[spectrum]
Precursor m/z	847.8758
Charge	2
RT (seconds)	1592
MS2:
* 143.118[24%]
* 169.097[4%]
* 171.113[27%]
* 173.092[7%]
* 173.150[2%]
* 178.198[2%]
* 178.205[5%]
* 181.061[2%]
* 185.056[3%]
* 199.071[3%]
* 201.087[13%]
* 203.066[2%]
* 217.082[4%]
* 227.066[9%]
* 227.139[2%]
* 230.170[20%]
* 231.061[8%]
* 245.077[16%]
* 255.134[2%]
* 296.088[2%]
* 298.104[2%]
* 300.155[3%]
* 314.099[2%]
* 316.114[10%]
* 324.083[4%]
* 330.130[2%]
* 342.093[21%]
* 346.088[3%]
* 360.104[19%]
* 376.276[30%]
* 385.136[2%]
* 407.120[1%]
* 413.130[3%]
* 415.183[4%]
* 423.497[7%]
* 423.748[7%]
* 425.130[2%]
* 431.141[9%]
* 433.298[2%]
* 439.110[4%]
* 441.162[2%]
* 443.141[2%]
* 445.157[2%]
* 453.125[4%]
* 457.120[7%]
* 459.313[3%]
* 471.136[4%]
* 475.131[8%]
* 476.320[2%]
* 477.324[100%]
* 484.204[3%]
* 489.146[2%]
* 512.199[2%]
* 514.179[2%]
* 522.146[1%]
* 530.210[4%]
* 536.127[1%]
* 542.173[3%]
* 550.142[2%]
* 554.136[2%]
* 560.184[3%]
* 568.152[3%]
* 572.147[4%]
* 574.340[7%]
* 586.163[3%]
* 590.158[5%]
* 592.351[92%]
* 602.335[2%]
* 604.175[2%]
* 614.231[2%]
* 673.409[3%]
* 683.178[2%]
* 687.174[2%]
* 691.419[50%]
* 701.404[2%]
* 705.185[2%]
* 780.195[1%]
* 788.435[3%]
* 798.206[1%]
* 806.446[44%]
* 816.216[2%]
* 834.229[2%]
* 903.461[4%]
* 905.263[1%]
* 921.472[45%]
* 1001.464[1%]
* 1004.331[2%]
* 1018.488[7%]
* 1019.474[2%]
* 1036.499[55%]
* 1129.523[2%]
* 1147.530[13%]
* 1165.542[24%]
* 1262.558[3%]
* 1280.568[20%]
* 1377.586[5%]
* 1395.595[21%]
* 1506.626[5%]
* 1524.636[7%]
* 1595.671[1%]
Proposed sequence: VAEDDEDDDVDTK[TMT6plex]
P(correct): 99%
Other possibilities: none close
PTMs: a TMT 6/10/11-plex tag on K13
Elemental formula: C65[13C]4H108N15[15N]O33
Share of listed intensity explained: 85%
Cleavages seen: 12 of 12
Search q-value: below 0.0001
Measured neutral mass: 1693.737 Da
Matched peaks: y2 (477.324) | y3 (592.351) | y7 (1036.499) | y4 (691.419) | y6 (921.472) | y5 (806.446) | y1 (376.276) | b2 (171.113) | y8 (1165.542) | a2 (143.118) | y10 (1395.595) | internal EDD-18 (342.093) | y9 (1280.568) | cleaved tag (230.170) | internal EDD (360.104) | internal ED (245.077) | y8-18 (1147.530) | internal AE (201.087) | internal AED (316.114) | internal ED-18 (227.066) | internal AEDD (431.141) | internal DD (231.061) | internal DDED (475.131) | y7-18 (1018.488) | internal AE-28 (173.092) | y11 (1524.636) | y3-18 (574.340) | y10-18 (1377.586) | y11-18 (1506.626) | b4 (415.183) | internal DT (217.082) | b5 (530.210) | y6-18 (903.461) | b3 (300.155) | y5-18 (788.435) | y2-18 (459.313) | internal DT-18 (199.071) | internal DDD (346.088) | y9-18 (1262.558) | y4-18 (673.409) | internal DD-28 (203.066) | internal EDDE (489.146) | b5-18 (512.199) | internal DDV (330.130) | y7-17 (1019.474) | internal AED-18 (298.104) | b9 (1004.331) | internal DDDV (445.157) | y12 (1595.671)

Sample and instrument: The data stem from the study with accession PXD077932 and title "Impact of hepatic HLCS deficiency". Species of origin: Mus musculus. Sample details: run type: fraction series; material: liver; genotype: Hlcs floxed; time: 24 h fasted; tmt mix: eGFP-injected control and iCre-injected Hlcs liver knockout; fraction: 3. Peptides were generated by digestion with trypsin. Instrument: Orbitrap Fusion Lumos (fragmentation by HCD).